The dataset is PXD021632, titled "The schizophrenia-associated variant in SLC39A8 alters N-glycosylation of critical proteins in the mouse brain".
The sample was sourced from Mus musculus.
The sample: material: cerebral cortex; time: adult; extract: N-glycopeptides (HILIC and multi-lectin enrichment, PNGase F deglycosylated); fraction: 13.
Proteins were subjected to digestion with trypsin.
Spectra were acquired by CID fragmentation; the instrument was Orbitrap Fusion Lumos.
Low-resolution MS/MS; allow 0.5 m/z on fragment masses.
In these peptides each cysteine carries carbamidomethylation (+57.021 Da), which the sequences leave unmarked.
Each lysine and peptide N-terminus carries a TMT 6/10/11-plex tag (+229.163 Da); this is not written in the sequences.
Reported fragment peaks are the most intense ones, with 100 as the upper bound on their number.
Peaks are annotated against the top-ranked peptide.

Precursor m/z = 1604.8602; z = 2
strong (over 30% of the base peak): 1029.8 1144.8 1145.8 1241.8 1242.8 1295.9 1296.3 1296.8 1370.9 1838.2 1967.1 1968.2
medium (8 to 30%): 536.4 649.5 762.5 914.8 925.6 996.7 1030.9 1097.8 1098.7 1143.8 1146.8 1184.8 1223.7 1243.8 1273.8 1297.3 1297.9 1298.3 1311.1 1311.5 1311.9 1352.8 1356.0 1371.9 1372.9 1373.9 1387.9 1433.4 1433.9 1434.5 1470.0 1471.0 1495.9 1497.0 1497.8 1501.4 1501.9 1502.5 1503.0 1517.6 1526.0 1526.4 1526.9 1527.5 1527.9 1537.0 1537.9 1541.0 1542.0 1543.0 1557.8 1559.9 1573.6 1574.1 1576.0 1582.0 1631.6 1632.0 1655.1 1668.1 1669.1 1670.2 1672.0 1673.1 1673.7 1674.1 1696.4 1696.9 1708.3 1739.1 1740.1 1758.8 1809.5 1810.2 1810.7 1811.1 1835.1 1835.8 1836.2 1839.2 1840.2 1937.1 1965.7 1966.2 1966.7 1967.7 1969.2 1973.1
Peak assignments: y(2) +CK 536.4 | y(3) +L 649.5 | y(4) +L 762.5 | y(5) +Y 925.6 | y(6) +A 996.7 | y(7) +T 1097.8 | y(8) +S 1184.8 | y(9) +G 1241.8 | y(10) +E 1370.9 | y(11) +V 1470.0 | y(12) +A 1541.0 | y(13) +M 1672.0 | y(14) +Y 1835.1 | y(21)^2 1433.4 | b(4) 914.8 | b(5) +D 1029.8 | b(6) +N[+0.9840] 1144.8 | b(8) +QT 1373.9 | b(9) +Y 1537.0 | b(10) +M 1668.1 | b(11) +A 1739.1 | b(12) +V 1838.2 | b(13) +E 1967.1 | y(10)-H2O 1352.8 | b(8)-H2O 1356.0 | b(5)+i 1030.9 | y(7)+i 1098.7 | b(6)+i 1145.8 | y(9)+i 1242.8 | y(10)+i 1371.9 | y(11)+i 1471.0 | b(9)+i 1537.9 | y(12)+i 1542.0 | b(10)+i 1669.1 | y(13)+i 1673.1 | b(11)+i 1740.1 | b(12)+i 1839.2
Peptide call: ILTKDN[+0.9840]QTYMAVEGSTAYLLCK picked at isotope +1
Probability: 80%
Other possibilities: ILTKDNQ[+0.9840]TYMAVEGSTAYLLCK picked at isotope +1 (prob. 5%)
Observed mass: 3207.706 Da (M+1 peak)